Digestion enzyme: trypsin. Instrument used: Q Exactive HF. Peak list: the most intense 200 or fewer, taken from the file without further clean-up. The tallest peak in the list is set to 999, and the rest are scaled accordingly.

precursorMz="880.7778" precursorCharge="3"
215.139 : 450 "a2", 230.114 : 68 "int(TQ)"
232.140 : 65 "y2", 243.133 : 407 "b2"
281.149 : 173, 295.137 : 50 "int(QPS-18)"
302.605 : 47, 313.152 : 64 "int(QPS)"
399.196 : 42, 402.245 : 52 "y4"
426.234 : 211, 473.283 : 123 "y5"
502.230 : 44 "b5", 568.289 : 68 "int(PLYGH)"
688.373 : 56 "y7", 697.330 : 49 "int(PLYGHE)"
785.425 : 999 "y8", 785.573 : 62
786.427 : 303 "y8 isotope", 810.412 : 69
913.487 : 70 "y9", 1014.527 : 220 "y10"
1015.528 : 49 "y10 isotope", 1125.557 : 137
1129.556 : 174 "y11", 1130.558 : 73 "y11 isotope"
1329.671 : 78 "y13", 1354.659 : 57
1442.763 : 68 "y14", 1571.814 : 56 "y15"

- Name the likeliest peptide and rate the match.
  LEAGMPLYGHELSLDTQPSQAGLGR
Certainty: 99%

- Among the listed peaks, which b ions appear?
  b2 and b5.

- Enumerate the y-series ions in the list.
  y2, y4, y5, y7, y8, y9, y10, y11, y13, y14 and y15.

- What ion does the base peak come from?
  The m/z 785.425 peak is y8, meaning the last 8 residues (PSQAGLGR), charge 1+.